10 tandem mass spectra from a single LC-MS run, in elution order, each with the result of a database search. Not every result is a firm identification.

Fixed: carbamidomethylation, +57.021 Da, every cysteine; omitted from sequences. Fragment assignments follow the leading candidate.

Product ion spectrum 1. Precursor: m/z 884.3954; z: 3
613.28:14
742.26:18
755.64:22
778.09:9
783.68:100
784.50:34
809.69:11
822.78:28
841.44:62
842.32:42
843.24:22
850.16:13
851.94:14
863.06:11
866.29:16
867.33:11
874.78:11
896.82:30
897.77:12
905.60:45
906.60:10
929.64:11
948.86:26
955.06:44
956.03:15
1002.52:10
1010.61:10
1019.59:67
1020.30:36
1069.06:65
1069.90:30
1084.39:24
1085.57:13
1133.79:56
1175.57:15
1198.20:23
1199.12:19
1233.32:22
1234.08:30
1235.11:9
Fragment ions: 755.64 -> y13++ | 783.68 -> y14++ +G | 905.60 -> y16++ +QD | 955.06 -> y17++ +V | 1019.59 -> y18++ +E | 1069.06 -> y19++ +V | 1133.79 -> y20++ +E | 1198.20 -> y21++ +E | 1233.32 -> y22++ +A | 822.78 -> y22+++ | 613.28 -> b6 | 742.26 -> b7 +E | 1084.39 -> b10 +VQD | 1175.57 -> b21++ | 841.44 -> y15++ or b8 | 1085.57 -> b10 iso1
Top hit: ALAEEVEVQDGPNDDGEMFM(+15.99)RPGK at M+1 [weak, 40%]

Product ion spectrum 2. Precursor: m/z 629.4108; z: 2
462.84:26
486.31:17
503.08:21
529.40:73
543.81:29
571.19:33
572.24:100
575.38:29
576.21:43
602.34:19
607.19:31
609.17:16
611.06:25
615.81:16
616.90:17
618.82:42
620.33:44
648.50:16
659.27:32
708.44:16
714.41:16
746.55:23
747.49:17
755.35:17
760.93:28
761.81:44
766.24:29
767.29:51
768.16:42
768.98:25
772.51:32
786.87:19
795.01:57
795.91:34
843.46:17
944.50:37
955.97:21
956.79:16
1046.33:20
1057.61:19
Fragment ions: 602.34 -> y5 | 659.27 -> y6 +G | 772.51 -> y7 +L | 843.46 -> y8 +A | 944.50 -> y9 +T | 1057.61 -> y10 +L | 529.40 -> y10++ | 486.31 -> b5 | 755.35 -> y7-NH3 | 620.33 -> precursor-H2O++
Top hit: TVLTALGTILKK [very strong, 99%]
Mods: none; Precursor error: +0.2 ppm; Explained intensity: 25%

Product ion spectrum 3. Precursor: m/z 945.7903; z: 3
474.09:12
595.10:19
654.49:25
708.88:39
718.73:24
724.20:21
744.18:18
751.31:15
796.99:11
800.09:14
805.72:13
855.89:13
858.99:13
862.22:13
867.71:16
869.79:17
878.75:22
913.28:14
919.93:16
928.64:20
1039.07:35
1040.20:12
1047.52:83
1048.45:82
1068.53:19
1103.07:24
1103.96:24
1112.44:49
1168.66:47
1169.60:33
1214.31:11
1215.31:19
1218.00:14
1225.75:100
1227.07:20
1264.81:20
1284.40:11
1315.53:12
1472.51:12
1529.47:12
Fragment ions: 654.49 -> y12++ | 718.73 -> y13++ +E | 869.79 -> y16++ +VMA | 1047.52 -> y19++ +PMQ | 1168.66 -> y21++ +NQ | 1225.75 -> y22++ +N | 913.28 -> b17++
Top hit: EAALNNQPMQVMAEPSNEPAPALFHK at M+1 [weak, 60%]

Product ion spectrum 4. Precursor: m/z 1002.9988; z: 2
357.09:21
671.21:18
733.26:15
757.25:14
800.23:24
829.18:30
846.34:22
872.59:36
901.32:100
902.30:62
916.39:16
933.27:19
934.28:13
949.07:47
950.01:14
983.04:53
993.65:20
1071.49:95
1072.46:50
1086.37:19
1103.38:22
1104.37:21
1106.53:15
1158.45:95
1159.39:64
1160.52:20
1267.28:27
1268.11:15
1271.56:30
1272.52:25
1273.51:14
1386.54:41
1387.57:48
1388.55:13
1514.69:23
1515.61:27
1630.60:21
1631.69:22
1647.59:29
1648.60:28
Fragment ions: 671.21 -> y6 | 800.23 -> y7 +E | 901.32 -> y8 +T | 1071.49 -> y10 +GI | 1158.45 -> y11 +S | 1271.56 -> y12 +L | 1386.54 -> y13 +D | 1514.69 -> y15 +GA | 872.59 -> y17++ +NN(+0.98) | 733.26 -> b7 | 846.34 -> b8 +L | 933.27 -> b9 +S | 1103.38 -> b11 +GI | 1647.59 -> b16 | 829.18 -> b8-NH3 | 1086.37 -> b11-NH3 | 1630.60 -> b16-NH3 | 357.09 -> y3 or b3-H2O | 993.65 -> precursor-H2O++ | 902.30 -> y8 iso1 | 934.28 -> b9 iso1 | 1072.46 -> y10 iso1 | 1159.39 -> y11 iso1 | 1272.52 -> y12 iso1 | 1515.61 -> y15 iso1 | 1631.69 -> b16-NH3 iso1 | 1648.60 -> b16 iso1
Top hit: IFNN(+0.98)GADLSGITEENAPLK at M+1 [strong, 90%]
Mods: deamidation on N4; Explained intensity: 75%

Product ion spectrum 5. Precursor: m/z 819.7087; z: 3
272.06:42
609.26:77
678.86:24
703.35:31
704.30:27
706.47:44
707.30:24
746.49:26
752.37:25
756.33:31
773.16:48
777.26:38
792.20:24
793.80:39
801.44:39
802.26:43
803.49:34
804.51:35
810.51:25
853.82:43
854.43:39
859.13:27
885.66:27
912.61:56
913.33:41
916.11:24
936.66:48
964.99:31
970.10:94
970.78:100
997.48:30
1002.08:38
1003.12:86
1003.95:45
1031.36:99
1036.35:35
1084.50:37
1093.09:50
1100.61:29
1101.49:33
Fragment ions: 272.06 -> y2 +PR | 913.33 -> y8 | 678.86 -> y11++ +EQW | 1100.61 -> b11 | 1036.35 -> b19++ | 1093.09 -> b20++ +I
Top hit: AALAQAADCEVEQWNSDDPIPR at M+1 [very weak, 35%]

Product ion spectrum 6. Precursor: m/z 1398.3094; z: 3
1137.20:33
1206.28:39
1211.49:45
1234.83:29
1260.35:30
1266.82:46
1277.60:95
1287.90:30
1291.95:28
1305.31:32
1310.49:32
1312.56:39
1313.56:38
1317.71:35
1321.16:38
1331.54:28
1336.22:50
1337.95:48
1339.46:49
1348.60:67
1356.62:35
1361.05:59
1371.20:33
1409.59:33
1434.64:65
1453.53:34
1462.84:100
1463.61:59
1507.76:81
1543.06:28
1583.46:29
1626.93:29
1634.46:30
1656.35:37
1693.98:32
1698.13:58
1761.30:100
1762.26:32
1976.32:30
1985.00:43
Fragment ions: 1137.20 -> y19++ | 1277.60 -> y22++ +PLA | 1462.84 -> y26++ | 1976.32 -> y36++ | 1317.71 -> y36+++ | 1693.98 -> b31++
Top hit: IQVDESPSADLLGSPEPLATQQPQEEEEHCASSMPWAK at M+1 [weak, 40%] or IQVDESPSADLLGSPEPLATQQPQ(+0.98)EEEEHCASSMPWAK [very weak, 5%]
The extra dalton could be deamidation or an isotope peak.

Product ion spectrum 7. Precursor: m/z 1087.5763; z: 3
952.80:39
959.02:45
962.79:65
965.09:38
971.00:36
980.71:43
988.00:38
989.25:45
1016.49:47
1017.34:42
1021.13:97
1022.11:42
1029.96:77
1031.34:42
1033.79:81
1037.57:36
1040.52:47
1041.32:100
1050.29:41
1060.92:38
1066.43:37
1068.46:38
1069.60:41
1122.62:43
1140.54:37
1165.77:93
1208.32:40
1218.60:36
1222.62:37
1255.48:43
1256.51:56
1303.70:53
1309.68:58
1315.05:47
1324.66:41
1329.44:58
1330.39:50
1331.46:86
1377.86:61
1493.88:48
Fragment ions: no assignments
Top hit: unassigned

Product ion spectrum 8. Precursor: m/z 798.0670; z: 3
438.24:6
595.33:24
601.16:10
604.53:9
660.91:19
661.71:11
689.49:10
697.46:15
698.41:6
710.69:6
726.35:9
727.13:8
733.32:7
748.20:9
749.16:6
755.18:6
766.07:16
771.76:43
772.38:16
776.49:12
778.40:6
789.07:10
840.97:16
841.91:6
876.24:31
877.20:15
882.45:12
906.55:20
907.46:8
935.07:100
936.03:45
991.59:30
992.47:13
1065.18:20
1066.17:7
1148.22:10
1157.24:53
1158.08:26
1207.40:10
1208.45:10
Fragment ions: no assignments
Top hit: not identified

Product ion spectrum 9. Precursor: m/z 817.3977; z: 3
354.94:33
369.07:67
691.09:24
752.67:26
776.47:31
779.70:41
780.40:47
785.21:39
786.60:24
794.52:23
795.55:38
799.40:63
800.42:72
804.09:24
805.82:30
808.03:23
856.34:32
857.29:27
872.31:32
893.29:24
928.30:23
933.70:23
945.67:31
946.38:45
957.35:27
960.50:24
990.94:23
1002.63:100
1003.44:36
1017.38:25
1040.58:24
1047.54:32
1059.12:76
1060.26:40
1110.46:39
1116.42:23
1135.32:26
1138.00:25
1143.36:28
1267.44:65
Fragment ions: 957.35 -> b9 | 1143.36 -> b11 +SV | 752.67 -> b14++ +MET | 946.38 -> b18++ | 1002.63 -> b19++ +I | 1059.12 -> b20++ +L | 1138.00 -> b22++ +GT | 928.30 -> y9-NH3
Top hit: LVGDQETDVSVMETAEDAILGTR at M+1 [weak, 60%]

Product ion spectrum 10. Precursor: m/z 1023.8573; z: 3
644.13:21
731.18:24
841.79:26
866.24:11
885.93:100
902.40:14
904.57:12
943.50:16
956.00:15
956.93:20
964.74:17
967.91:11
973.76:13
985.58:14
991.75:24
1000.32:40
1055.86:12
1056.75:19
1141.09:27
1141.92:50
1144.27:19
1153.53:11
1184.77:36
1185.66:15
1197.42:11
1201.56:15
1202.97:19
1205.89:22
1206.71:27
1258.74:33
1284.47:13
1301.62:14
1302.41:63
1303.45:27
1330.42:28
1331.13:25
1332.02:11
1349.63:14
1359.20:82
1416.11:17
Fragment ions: no assignments
Top hit: unassigned

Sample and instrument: The proteins underwent trypsin digestion. Fragmentation was done with CID. Fragment m/z values are accurate only to about 0.5.